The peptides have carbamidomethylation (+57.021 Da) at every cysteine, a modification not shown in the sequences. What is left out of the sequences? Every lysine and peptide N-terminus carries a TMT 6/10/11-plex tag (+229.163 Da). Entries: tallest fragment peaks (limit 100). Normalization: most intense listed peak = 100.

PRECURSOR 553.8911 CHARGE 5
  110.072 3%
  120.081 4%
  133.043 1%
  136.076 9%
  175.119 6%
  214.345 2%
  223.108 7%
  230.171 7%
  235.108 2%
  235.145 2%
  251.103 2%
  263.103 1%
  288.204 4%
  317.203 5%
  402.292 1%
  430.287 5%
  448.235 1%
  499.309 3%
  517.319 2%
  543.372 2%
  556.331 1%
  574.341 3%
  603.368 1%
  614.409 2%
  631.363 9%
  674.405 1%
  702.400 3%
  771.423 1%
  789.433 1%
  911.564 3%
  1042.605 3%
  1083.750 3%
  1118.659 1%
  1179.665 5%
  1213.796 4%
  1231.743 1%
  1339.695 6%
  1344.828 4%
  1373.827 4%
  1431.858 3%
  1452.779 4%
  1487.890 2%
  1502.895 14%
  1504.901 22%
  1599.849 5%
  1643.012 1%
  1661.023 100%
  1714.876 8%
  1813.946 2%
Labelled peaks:
175.119: y1 +R
288.204: y2 +I
911.564: y5 +HKE
1042.605: y6 +M
1179.665: y7 +H
1339.695: y8 +C
1452.779: y9 +L
1599.849: y10 +F
1714.876: y11 +D
1813.946: y12 +V
317.203: b1 +S
430.287: b2 +L
517.319: b3 +S
574.341: b4 +G
631.363: b5 +G
702.400: b6 +A
789.433: b7 +S
499.309: b3-H2O
556.331: b4-H2O
771.423: b7-H2O
402.292: a2
603.368: a5
674.405: a6
110.072: imm. H
120.081: imm. F
133.043: imm. C(cam)
136.076: imm. Y
230.171: intact tag
Plausible peptides:
1. SLSGGASYVDFLCHMHKEIR (confidence 0.99)
PTMs: only the fixed ones
Molecular formula: C116[13C]8H195N31[15N]2O34S2
Error: -0.1 ppm
Matched intensity: 37%
Bond coverage: 17 of 19
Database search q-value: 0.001
From protein: Protein transport protein Sec24C (SEC24C, P53992)
Position in protein: 1071-1090
Taxon: Homo sapiens
Precursor neutral mass: 2764.419 Da

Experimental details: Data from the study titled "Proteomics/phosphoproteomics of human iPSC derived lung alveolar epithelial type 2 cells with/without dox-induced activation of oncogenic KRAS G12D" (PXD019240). The sample was sourced from Homo sapiens. Experimental condition: strain: iPSC line with NKX2-1 GFP and SFTPC tdTomato reporters; material: iPSC-derived alveolar epithelial type 2 cells; genotype: doxycycline-inducible KRAS G12D in AAVS1; extract: whole proteome; tmt mix: doxycycline vs vehicle. The digestion used trypsin. What were the spectra measured on? Q Exactive HF-X. Where isotope peaks gave a fragment's charge, it was converted to its singly charged m/z.